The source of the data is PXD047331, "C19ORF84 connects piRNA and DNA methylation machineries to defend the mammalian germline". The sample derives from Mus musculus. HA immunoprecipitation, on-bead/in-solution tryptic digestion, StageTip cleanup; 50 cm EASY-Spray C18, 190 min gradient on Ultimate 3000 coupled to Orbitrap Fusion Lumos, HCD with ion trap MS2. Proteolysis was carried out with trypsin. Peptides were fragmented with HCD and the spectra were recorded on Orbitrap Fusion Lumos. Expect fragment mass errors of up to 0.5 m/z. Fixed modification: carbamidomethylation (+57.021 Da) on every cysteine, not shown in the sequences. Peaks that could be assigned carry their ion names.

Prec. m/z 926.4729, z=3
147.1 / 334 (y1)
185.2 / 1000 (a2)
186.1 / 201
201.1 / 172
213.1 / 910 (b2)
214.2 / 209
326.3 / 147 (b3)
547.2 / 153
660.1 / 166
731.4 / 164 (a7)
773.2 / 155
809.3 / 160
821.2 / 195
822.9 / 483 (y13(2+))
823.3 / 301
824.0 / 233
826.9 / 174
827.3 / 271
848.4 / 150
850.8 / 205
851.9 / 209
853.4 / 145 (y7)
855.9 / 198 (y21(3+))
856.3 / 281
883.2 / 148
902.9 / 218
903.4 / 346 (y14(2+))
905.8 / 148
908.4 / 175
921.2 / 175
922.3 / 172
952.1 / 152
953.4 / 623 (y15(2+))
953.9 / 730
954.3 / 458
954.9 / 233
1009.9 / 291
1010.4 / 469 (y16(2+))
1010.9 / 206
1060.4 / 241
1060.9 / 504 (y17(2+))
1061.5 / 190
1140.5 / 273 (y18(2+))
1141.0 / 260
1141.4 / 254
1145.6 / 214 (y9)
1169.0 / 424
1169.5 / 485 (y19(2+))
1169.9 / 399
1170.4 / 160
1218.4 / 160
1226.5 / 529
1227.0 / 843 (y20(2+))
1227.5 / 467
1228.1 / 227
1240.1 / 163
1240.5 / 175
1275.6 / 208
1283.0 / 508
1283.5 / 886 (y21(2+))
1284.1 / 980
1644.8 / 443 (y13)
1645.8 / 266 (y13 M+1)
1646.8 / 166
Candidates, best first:
1. IVLDGCTITCPCLEYENRPLLIK, probability 0.99
PTMs: only the fixed ones
Theoretical neutral mass: 2776.3962 Da
Error: +0.2 ppm
Bonds covered: 12 of 22
Protein's organism: Mus musculus
Precursor neutral mass: 2776.397 Da